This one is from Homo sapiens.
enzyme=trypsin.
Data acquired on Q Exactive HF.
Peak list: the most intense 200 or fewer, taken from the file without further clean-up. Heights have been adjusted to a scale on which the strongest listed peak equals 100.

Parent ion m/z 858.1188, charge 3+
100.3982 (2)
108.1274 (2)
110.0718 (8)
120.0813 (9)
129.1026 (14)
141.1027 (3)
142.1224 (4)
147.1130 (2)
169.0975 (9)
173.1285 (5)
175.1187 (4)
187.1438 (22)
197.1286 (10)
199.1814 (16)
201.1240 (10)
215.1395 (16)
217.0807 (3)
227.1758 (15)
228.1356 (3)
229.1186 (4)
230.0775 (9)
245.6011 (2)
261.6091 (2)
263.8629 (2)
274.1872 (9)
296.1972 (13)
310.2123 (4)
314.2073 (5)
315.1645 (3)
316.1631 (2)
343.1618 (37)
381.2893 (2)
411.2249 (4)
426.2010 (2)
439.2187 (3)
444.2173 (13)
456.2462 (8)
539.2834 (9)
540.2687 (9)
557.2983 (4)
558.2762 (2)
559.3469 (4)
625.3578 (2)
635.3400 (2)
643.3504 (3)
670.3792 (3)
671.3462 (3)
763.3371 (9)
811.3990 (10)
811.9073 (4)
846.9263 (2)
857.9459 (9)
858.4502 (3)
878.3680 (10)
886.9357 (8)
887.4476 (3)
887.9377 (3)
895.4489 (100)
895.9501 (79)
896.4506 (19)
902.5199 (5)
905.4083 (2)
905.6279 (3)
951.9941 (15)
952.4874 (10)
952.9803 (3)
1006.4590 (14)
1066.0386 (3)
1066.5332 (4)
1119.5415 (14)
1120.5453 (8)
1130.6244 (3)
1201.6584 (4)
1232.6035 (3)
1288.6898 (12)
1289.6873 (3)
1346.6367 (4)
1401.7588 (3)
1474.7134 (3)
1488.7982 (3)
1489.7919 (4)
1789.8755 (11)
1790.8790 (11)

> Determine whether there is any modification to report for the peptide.
Reportable modification: yes; carbamidomethylation on C17.

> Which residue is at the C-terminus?
Arginine, symbol R.

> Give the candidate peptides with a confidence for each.
ITLNDLIPAFQNLLKDC(cam)EAEVR
Match probability: 0.99

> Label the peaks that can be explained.
* 120.0813 = F immonium
* 141.1027 = internal PA-CO
* 169.0975 = internal PA
* 175.1187 = y1
* 187.1438 = a2
* 197.1286 = b2-H2O
* 201.1240 = internal DL-CO
* 215.1395 = b2
* 228.1356 = internal LN
* 229.1186 = internal DL
* 230.0775 = internal ND
* 274.1872 = y2
* 310.2123 = b3-H2O
* 316.1631 = internal PAF
* 343.1618 = internal LND
* 456.2462 = internal LNDL
* 539.2834 = b5-H2O
* 540.2687 = b5-NH3
* 557.2983 = b5
* 670.3792 = b6
* 671.3462 = internal PAFQNL
* 763.3371 = y6
* 811.3990 = y13^2
* 811.9073 = y13^2 13C
* 846.9263 = y14^2
* 878.3680 = y7
* 886.9357 = y15-NH3^2
* 895.4489 = y15^2
* 895.9501 = y15^2 13C
* 896.4506 = y15^2 13C2
* 951.9941 = y16^2
* 952.4874 = y16^2 13C
* 1006.4590 = y8
* 1066.0386 = y18^2
* 1066.5332 = y18^2 13C
* 1119.5415 = y9
* 1120.5453 = y9 13C
* 1474.7134 = y12
* 1789.8755 = y15
* 1790.8790 = y15 13C
Probable second peptide in the scan: ILSISADIETIGEILK, charge 2, m/z 858.00; its peaks: y1 147.1130, b2 227.1758, b3 314.2073, y5 559.3469, y8 902.5199, y10 1130.6244, y11 1201.6584, y12 1288.6898